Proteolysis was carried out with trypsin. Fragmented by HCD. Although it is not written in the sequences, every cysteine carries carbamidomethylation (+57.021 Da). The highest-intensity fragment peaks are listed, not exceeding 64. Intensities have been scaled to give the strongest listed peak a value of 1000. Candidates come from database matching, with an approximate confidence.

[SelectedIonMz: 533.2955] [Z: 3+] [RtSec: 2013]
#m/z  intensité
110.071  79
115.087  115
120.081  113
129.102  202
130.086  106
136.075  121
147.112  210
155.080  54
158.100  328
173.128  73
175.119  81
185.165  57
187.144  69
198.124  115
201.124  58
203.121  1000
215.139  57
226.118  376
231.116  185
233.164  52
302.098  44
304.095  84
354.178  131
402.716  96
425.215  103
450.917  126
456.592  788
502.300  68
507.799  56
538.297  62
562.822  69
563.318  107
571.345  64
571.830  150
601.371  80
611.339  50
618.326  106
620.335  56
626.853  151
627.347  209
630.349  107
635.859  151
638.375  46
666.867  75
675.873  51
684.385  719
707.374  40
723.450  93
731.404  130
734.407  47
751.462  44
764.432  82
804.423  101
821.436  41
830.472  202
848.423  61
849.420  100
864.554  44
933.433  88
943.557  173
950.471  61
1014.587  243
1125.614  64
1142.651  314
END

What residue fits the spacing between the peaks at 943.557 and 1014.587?
The match is alanine (A): gap 71.030, residue mass 71.037.

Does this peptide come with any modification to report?
Negative.

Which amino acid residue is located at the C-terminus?
K, lysine.

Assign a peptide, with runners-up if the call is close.
MVPQQALVIREGEK
Probability correct: 0.99
Competing matches: nothing close

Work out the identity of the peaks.
147.112 (y1); 618.326 (y5); 731.404 (y6); 830.472 (y7); 943.557 (y8); 1014.587 (y9); 507.799 (y9^2+); 1142.651 (y10); 571.830 (y10^2+); 635.859 (y11^2+); 684.385 (y12^2+); 456.592 (y12^3+); 231.116 (b2); 129.102 (y1-H2O); 130.086 (y1-NH3); 562.822 (y10-H2O^2+); 563.318 (y10-NH3^2+); 626.853 (y11-H2O^2+); 627.347 (y11-NH3^2+); 675.873 (y12-NH3^2+); 203.121 (a2); 198.124 (PQ-CO internal); 226.118 (PQ internal); 354.178 (PQQ internal); 425.215 (PQQA internal); 538.297 (PQQAL internal)